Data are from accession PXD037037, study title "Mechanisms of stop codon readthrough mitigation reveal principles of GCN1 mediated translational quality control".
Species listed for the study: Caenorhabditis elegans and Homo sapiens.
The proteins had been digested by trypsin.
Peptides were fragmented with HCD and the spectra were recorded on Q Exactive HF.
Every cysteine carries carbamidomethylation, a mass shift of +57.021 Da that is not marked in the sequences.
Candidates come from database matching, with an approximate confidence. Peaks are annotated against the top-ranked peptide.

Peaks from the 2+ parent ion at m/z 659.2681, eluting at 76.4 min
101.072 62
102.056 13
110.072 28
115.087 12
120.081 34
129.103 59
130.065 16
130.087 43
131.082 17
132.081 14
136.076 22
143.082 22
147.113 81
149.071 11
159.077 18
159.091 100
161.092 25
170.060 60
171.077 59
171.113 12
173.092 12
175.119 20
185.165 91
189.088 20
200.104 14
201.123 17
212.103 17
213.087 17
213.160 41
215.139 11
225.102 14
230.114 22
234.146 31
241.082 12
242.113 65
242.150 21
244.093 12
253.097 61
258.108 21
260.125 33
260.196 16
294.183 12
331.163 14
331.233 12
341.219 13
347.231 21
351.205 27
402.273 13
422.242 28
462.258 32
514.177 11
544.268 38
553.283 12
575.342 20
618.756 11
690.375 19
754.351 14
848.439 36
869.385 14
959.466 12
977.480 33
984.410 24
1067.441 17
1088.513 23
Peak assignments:
  147.113 y1 +K
  294.183 y2 +F
  351.205 y3 +G
  422.242 y4 +A
  553.283 y5 +M
  754.351 y7 +NS
  869.385 y8 +D
  984.410 y9 +D
  129.103 y1-H2O
  130.087 y1-NH3
  120.081 imm F
  159.091 imm W
Candidate: WM[+15.9949]DDNSMAGFK - 0.99
Mods: oxidation on M2
Molecular formula: C56H80N14O19S2
Calculated mass: 1316.5166 Da
Mass error: +3.9 ppm
Matched intensity: 26%
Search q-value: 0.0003
Source protein: Peptidase_M13_N domain-containing protein (nep-17, O45569)
Protein's organism: Caenorhabditis elegans
Order taken from the database: W1-M2, N5-S6
Probable second peptide in the scan: VLQEGTDIDLSK/2 at m/z 659.35, with b2 213.160, y2 234.146, b3 341.219, y3 347.231, y4 462.258, y5 575.342, y8 848.439, y9 977.480